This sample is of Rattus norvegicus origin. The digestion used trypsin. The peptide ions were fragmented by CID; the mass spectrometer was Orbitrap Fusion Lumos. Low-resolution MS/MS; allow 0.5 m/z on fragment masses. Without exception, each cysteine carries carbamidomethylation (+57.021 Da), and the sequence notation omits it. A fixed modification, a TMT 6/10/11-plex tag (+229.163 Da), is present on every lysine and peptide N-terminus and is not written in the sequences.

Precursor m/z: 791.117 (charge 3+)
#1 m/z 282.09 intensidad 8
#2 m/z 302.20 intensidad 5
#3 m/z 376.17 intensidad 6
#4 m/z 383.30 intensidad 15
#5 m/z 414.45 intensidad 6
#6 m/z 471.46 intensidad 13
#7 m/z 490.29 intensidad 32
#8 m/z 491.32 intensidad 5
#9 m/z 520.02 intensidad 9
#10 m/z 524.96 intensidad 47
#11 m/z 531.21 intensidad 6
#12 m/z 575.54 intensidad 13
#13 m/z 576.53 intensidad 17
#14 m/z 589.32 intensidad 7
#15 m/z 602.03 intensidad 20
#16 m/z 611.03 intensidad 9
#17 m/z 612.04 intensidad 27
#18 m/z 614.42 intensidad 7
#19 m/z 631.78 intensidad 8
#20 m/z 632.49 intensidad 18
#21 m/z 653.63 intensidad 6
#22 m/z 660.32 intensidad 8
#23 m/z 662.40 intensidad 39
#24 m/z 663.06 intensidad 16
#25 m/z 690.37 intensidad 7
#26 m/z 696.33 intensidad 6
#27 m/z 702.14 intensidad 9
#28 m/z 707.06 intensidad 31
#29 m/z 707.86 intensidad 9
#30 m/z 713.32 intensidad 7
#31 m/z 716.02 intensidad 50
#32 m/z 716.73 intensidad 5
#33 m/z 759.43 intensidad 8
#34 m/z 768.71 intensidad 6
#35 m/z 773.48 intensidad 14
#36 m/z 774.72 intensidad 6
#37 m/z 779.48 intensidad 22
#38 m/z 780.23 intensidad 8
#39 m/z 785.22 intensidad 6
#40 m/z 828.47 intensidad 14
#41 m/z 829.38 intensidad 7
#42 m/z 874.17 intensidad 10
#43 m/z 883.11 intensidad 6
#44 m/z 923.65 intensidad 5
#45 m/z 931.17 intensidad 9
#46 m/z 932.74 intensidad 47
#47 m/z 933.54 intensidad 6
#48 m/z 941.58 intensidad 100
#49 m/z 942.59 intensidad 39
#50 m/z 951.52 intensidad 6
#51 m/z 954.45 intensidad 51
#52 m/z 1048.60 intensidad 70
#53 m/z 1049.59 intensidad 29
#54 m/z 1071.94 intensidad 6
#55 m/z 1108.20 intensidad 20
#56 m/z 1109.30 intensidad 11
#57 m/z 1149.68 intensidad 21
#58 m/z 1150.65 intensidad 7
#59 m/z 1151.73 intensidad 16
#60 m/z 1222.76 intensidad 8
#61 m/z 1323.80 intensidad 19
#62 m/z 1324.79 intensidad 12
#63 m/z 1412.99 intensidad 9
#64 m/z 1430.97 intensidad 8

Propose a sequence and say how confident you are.
QATLGAGLPIATPCTTVNK [99%]

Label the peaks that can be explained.
y(1) (376.17) | y(2) (490.29) | y(3) (589.32) | y(4) (690.37) | y(6) (951.52) | y(7) (1048.60) | y(7)(2+) (524.96) | y(8) (1149.68) | y(8)(2+) (575.54) | y(9)(2+) (611.03) | y(11)(2+) (716.02) | b(7) (828.47) | b(8)(2+) (471.46) | b(9)(2+) (520.02) | b(10) (1151.73) | b(10)(2+) (576.53) | b(11) (1222.76) | b(11)(2+) (612.04) | b(12) (1323.80) | b(12)(2+) (662.40) | y(5)-H2O (773.48) | y(9)-H2O(2+) (602.03) | y(11)-H2O(2+) (707.06) | b(8)-H2O (923.65) | b(12)-H2O(2+) (653.63) | b(13)-H2O(2+) (702.14) | b(16)-H2O(2+) (883.11) | b(17)-H2O(2+) (932.74) | b(8) or b(17)(2+) (941.58) | parent-H2O(3+) (785.22) | y(2) iso1 (491.32) | b(7) iso1 (829.38) | y(7) iso1 (1049.59) | y(8) iso1 (1150.65) | b(12) iso1 (1324.79)

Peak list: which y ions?
y1, y2, y3, y4, y6, y7, y8, y9 and y11.

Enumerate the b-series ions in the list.
b7, b8, b9, b10, b11 and b12.

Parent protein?
Acetyl-CoA acetyltransferase, mitochondrial (Acat1, P17764), residues 103 to 121.

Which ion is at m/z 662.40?
That's b(12)(2+) at m/z 662.40, in other words the first 12 residues (QATLGAGLPIAT), charge 2+.